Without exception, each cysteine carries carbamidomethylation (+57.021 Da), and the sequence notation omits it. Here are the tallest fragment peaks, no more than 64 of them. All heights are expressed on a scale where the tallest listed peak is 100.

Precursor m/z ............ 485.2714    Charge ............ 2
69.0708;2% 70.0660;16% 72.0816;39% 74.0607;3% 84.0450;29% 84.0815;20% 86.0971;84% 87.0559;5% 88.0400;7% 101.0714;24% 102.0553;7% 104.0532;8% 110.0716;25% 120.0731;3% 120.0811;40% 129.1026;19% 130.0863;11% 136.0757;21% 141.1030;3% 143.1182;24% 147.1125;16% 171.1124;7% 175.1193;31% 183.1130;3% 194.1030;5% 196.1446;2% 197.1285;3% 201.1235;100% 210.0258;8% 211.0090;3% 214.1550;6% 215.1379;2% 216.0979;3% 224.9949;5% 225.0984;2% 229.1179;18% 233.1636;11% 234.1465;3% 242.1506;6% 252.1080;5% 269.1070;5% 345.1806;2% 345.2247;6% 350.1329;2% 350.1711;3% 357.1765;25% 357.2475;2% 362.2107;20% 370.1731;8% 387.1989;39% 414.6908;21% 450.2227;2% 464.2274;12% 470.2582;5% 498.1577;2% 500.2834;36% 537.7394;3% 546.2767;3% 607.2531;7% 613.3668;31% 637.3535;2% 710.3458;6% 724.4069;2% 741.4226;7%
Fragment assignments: 175.1193 -> y1 +R | 387.1989 -> y3 +PD | 500.2834 -> y4 +I | 613.3668 -> y5 +I | 741.4226 -> y6 +Q | 229.1179 -> b2 +DI | 357.1765 -> b3 +Q | 470.2582 -> b4 +I | 370.1731 -> y3-NH3 | 362.2107 -> y6-H2O++ | 88.0400 -> a1 | 201.1235 -> a2 | 214.1550 -> internal IQ-CO | 242.1506 -> internal IQ | 70.0660 -> P immonium | 84.0450 -> Q-NH3 immonium | 86.0971 -> L/I immonium | 101.0714 -> Q immonium
Suggested sequence: DIQIIPDR
Est. probability: 99%
PTMs: none
Monoisotopic mass: 968.5291 Da
Share of listed intensity explained: 56%
Cleavages seen: 5 of 7
Protein: UDP-N-acetylglucosamine 1-carboxyvinyltransferase (murA, P56189)
Position in protein: 229-236
Species: Helicobacter pylori

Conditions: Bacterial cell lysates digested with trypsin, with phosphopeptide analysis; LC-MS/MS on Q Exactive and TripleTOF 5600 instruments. Experimental condition: organism: Helicobacter pylori. The enzyme used for digestion was trypsin.